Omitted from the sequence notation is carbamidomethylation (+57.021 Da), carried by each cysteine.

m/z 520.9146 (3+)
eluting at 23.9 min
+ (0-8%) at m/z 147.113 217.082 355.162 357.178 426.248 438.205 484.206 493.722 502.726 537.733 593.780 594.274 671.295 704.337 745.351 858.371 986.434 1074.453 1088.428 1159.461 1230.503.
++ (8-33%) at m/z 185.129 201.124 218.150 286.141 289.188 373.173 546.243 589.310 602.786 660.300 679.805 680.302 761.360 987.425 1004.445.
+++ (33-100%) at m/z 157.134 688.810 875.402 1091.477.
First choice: ALGDLSENGDYHAAK, 99%
Modifications: none
Calculated mass: 1559.7216 Da
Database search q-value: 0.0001
From protein: Transcription elongation factor GreA (greA, A0A0D8FW35)
Position in protein: 41-55
Taxon: Ferrimicrobium acidiphilum
Observed mass: 1559.722 Da
Matched peaks: 147.113 y1, 157.134 a2, 185.129 b2, 201.124 y2-NH3, 217.082 SE internal, 218.150 y2, 286.141 LGD internal, 289.188 y3, 357.178 b4, 373.173 GDLS internal, 426.248 y4, 438.205 y8++, 493.722 y9-H2O++, 502.726 y9++, 537.733 y10-NH3++, 546.243 y10++, 589.310 y5, 593.780 y11-H2O++, 594.274 y11-NH3++, 602.786 y11++, 660.300 y12++, 679.805 y13-H2O++, 680.302 y13-NH3++, 688.810 y13++, 704.337 y6, 745.351 y14++, 761.360 y7, 858.371 y8-NH3, 875.402 y8, 986.434 y9-H2O, 987.425 y9-NH3, 1004.445 y9, 1074.453 y10-NH3, 1091.477 y10

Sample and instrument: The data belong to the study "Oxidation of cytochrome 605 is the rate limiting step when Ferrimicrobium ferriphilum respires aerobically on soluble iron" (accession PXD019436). Taxon: Ferrimicrobium acidiphilum DSM 19497. Sample conditions: run type: fraction series; strain: DSM 19497; material: cells; fraction: basic reverse phase fraction 04. Proteins were cut into peptides with trypsin. Instrument: Orbitrap Fusion; fragmentation: HCD.